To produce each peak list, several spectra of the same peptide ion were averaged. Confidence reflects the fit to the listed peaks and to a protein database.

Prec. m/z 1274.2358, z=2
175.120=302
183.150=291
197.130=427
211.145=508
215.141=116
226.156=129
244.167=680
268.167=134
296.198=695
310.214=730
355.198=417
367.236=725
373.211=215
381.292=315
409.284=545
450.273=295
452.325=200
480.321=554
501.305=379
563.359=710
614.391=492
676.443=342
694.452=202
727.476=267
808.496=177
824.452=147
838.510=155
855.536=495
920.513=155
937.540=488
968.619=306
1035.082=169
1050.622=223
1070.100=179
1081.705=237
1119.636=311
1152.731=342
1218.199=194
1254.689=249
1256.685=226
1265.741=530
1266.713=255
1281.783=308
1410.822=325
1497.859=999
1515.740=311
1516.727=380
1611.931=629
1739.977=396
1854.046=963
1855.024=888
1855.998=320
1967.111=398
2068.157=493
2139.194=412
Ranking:
1) LPVVATLNELSEEALIQILKEPK (confidence 0.99)
Calculated monoisotopic mass: 2546.4571 Da; Share of listed intensity explained: 86%; Cleavages seen: 20 of 22; Source protein: ATP-dependent Clp protease ATP-binding subunit ClpX (clpX, P0A6H1); Organism: Escherichia coli; Stretches of unproven order: L1-P2, P22-K23
Peak annotations: 183.150 (a2) | 197.130 (int PV) | 211.145 (b2) | 215.141 (int TL) | 226.156 (y2-H2O) | 244.167 (y2) | 296.198 (int PVV) | 310.214 (b3) | 355.198 (y3-H2O) | 367.236 (int PVVA) | 373.211 (y3) | 381.292 (a4) | 409.284 (b4) | 452.325 (a5) | 480.321 (b5) | 501.305 (y4) | 563.359 (b6-H2O) | 614.391 (y5) | 676.443 (b7-H2O) | 694.452 (b7) | 727.476 (y6) | 808.496 (b8) | 838.510 (y7-NH3) | 855.536 (y7) | 920.513 (b9-NH3) | 937.540 (b9) | 968.619 (y8) | 1050.622 (b10) | 1070.100 (y19++) | 1081.705 (y9) | 1119.636 (y20++) | 1152.731 (y10) | 1265.741 (precursor-NH3++) | 1266.713 (b12) | 1281.783 (y11) | 1410.822 (y12) | 1497.859 (y13) | 1739.977 (y15) | 1854.046 (y16) | 1855.024 (y16 13C) | 1855.998 (y16 13C2) | 1967.111 (y17) | 2068.157 (y18) | 2139.194 (y19)

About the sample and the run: Sampled organism(s): Escherichia coli. The peptide ions were fragmented by HCD.